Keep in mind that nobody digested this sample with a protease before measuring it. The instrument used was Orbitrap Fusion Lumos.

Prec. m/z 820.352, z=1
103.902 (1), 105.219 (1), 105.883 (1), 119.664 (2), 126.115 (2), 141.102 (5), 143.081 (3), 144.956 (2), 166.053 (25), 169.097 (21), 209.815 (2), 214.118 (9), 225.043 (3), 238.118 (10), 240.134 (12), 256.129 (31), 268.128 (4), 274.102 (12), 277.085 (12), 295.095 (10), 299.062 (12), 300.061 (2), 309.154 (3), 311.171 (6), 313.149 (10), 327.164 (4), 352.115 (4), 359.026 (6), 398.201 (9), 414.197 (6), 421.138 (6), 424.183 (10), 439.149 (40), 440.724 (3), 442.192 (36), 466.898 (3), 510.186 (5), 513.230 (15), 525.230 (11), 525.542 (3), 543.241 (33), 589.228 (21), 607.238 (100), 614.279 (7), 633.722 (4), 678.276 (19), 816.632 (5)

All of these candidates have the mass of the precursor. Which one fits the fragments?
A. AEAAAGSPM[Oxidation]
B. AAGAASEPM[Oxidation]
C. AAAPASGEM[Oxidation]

(C)

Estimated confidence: firm
Explained peaks:
int. AP-CO	141.102
b2	143.081
y1	166.053
int. AP	169.097
b3	214.118
int. PAS-H2O	238.118
int. AAP	240.134
int. PAS	256.129
int. SGE	274.102
y2-H2O	277.085
y2	295.095
b4	311.171
int. PASG	313.149
int. APAS	327.164
y3	352.115
y4-H2O	421.138
y4	439.149
int. PASGE	442.192
y5	510.186
y6-CH4SO	543.241
y6-H2O	589.228
y6	607.238
y7-CH4SO	614.279
y7	678.276